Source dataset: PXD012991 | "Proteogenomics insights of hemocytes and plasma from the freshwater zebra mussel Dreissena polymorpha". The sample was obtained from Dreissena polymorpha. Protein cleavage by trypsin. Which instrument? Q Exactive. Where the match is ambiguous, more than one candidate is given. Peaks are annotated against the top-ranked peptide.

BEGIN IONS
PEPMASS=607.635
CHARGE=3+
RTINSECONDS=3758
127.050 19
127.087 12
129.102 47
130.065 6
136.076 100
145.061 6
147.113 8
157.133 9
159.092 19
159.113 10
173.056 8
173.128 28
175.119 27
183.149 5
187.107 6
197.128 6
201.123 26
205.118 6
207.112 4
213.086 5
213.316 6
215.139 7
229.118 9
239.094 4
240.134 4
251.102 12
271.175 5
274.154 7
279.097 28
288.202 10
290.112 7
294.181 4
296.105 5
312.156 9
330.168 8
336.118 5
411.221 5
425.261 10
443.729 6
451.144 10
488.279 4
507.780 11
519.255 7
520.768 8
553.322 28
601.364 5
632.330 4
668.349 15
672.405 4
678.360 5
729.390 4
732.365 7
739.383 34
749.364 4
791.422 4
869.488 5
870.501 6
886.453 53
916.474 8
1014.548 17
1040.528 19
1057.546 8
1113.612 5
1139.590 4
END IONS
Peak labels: none made
Match: no confident match
Precursor neutral mass: 1819.883 Da